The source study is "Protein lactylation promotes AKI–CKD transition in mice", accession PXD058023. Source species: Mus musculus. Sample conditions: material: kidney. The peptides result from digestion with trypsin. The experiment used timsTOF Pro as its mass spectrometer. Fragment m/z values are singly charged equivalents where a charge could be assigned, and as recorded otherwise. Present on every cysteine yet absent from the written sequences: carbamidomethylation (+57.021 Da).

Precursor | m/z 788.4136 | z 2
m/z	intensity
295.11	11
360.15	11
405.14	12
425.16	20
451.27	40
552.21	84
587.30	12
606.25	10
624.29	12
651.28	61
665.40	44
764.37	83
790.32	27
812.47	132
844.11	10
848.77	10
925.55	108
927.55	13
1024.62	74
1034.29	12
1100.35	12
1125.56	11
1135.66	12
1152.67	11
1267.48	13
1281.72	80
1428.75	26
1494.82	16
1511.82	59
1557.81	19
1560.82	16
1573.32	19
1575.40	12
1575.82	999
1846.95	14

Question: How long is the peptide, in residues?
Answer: Its length is 11 residues.

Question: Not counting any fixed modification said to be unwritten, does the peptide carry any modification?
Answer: Affirmative: oxidation on M2 and hydroxyisobutyrylation on K8.

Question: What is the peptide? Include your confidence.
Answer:
#1 FM[+15.9949]EQVIFK[+86.0368]YLR 90%

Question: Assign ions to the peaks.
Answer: 451.27 y3; 665.40 y4; 812.47 y5; 925.55 y6; 1024.62 y7; 1152.67 y8; 1281.72 y9; 1428.75 y10; 295.11 b2; 552.21 b4; 651.28 b5; 764.37 b6; 1125.56 b8; 1135.66 y8-NH3; 1575.82 p

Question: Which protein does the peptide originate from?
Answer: Actin-related protein 3 (Actr3, Q99JY9), residues 92 to 102.

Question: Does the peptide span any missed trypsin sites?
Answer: Missed cleavages: none.

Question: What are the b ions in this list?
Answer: b2, b4, b5, b6 and b8.

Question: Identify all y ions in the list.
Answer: y3, y4, y5, y6, y7, y8, y9 and y10.